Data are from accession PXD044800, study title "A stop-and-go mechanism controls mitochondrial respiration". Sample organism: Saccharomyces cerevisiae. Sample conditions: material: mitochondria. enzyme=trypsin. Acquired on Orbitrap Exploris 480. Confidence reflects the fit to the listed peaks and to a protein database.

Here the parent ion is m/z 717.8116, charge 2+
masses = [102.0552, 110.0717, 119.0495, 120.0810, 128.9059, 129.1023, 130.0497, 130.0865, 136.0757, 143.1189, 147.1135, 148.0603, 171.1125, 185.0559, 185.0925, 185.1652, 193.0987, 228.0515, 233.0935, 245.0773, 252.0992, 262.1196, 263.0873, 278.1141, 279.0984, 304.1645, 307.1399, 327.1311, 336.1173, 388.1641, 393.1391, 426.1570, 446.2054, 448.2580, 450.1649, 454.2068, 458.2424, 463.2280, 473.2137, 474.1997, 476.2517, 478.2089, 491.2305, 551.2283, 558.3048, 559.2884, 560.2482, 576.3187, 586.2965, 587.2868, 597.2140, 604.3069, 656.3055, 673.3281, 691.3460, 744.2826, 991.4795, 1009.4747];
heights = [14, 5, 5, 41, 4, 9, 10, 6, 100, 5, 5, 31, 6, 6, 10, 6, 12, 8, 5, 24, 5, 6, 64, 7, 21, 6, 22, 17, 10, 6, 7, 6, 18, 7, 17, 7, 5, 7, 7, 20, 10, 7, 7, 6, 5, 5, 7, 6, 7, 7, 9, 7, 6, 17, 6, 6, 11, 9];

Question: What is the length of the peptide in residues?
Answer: 14 residues in total.

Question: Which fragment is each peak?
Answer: 102.0552 is immonium E, 120.0810 is immonium F, 130.0497 is y1-H2O, 136.0757 is immonium Y, 148.0603 is y1, 245.0773 is y2-H2O, 262.1196 is internal GGF, 263.0873 is y2, 278.1141 is internal GGY, 279.0984 is internal YD, 327.1311 is b4-NH3, 336.1173 is internal GYD, 393.1391 is internal GGYD, 463.2280 is a5, 473.2137 is b5-H2O, 474.1997 is b5-NH3, 491.2305 is b5, 586.2965 is b6-H2O, 587.2868 is b6-NH3, 597.2140 is y6, 604.3069 is b6, 673.3281 is b7-H2O, 691.3460 is b7, 744.2826 is y7, 1009.4747 is b11

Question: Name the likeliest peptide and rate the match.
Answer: QTGGFLSFGGGYDE [very high, 99%]

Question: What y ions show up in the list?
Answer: y1, y2, y6 and y7.

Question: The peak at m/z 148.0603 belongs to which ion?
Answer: The peak at m/z 148.0603 belongs to y1, i.e. the last residue (E), charge 1+.